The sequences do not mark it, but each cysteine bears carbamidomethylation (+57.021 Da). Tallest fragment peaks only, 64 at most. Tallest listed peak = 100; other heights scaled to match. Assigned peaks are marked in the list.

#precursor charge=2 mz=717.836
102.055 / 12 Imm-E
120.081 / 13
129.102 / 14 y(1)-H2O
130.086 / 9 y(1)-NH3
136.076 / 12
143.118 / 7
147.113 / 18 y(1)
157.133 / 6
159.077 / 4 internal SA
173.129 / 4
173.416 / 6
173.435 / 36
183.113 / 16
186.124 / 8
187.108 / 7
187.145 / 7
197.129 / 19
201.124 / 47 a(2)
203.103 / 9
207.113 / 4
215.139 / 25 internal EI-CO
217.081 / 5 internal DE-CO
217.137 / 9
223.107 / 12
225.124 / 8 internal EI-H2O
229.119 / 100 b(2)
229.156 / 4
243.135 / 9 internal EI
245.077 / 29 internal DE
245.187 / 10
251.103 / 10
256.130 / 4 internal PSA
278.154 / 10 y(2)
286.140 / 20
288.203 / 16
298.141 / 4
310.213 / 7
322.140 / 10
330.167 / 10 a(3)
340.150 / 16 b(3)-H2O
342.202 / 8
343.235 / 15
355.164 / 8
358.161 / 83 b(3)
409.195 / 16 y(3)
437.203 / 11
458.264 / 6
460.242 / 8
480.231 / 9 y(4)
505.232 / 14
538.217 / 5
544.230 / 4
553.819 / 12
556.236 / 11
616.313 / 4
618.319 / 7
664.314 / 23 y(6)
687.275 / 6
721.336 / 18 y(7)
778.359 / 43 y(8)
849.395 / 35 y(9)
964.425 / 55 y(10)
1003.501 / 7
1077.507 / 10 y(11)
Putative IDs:
* LDEIDAGGPSAMMK (0.99)
Bond coverage: 11 of 13 | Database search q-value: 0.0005 | Neutral mass: 1433.657 Da | Stretches of unproven order: L1-D2, P9-S10

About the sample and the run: Origin (species): Arabidopsis thaliana. Sample details: strain: T87 cell line; material: cultured cells; genotype: stably expressing 3xFLAG-10xHis-NRPE1 and GFP; extract: anti-FLAG affinity purified Pol V complex; medium: JPL3 medium. Proteins were proteolysed with trypsin. The instrument in this experiment was Q Exactive; ions were fragmented by HCD.